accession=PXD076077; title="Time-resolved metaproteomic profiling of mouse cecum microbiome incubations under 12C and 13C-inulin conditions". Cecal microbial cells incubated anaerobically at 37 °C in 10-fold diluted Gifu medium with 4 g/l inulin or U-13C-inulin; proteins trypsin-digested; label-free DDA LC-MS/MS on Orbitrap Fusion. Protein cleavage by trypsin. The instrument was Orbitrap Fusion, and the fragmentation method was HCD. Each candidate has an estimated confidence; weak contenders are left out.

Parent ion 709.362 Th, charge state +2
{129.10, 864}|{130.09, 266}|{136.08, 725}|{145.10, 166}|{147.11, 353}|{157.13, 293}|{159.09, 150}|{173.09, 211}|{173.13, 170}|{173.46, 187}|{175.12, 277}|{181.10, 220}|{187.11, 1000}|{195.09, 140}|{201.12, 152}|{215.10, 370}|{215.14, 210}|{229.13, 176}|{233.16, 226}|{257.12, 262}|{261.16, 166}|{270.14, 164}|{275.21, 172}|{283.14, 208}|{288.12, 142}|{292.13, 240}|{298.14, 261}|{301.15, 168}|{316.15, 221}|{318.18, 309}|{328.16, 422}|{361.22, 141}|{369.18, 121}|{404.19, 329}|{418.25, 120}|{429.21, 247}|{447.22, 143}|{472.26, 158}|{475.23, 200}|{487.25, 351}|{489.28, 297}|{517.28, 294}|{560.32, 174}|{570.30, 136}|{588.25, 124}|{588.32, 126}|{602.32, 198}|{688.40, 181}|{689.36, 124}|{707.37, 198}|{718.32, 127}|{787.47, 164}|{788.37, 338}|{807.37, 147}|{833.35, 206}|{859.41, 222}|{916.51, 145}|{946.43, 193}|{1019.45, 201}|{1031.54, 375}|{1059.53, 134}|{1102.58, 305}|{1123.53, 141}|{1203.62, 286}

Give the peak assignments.
y1 147.11
y2 275.21
y6 688.40
y7 787.47
y8 916.51
y9 1031.54
y10 1102.58
y11 1203.62
y11^2 602.32
b2 215.10
b3 316.15
y1-18 129.10
y1-17 130.09
b3-18 298.14
b4-18 369.18
a2 187.11
int(TAD) 288.12

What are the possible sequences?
{"DVTADEVNEAVKK": "99%"}

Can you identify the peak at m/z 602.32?
m/z: 602.32 | Ion: y11^2 | Description: the last 11 residues (TADEVNEAVKK), charge 2+

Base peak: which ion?
m/z 187.11 represents a2, namely the first 2 residues (DV), charge 1+, minus CO.

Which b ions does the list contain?
b2 and b3.

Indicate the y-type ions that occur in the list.
y1, y2, y6, y7, y8, y9, y10 and y11.